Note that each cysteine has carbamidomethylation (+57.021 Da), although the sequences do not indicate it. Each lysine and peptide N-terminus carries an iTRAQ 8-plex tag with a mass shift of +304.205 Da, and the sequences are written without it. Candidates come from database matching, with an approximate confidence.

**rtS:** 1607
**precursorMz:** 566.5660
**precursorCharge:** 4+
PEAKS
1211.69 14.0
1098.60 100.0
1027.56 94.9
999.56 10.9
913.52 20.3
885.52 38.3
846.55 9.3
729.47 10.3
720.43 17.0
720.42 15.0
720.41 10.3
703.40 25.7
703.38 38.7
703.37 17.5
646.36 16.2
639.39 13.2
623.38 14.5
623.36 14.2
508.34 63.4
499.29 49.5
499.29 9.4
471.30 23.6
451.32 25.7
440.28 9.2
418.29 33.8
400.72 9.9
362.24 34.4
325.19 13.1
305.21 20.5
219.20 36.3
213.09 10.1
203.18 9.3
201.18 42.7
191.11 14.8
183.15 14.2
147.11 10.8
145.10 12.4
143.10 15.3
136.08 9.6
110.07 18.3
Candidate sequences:
1) GHFGPINALAFNPDGK 99%
PTMs: only the fixed ones; Chemical formula: C90[13C]14H159N27[15N]2O27; Theoretical neutral mass: 2262.2371 Da; Intensity explained: 67%; Cleavages seen: 13 of 15; From protein: Eukaryotic translation initiation factor 3 subunit I (Ahy_B03g061977, A0A444ZSN4); Location: 286-301; Taxon: Arachis hypogaea; Neutral mass: 2262.235 Da; Residues the ladder does not order: A10-N12
Fragment assignments:
110.07: H immonium
213.09: PD internal
305.21: cleaved tag
325.19: PIN internal
362.24: b1
400.72: b5²⁺
451.32: y1
471.30: a2
499.29: b2
508.34: y2
623.36: y3
646.36: b3
703.38: b4
703.40: y4-NH3
720.42: y4
885.52: a6
913.52: b6
1027.56: b7
1098.60: b8
1211.69: b9

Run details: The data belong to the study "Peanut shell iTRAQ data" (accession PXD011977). Derived from Arachis hypogaea. Experimental condition: run type: fraction series; material: shell; extract: high-pH reversed-phase peptide fraction; itraq channels: mixed treatment conditions. Digestion enzyme: trypsin. The spectra were recorded on TripleTOF 5600.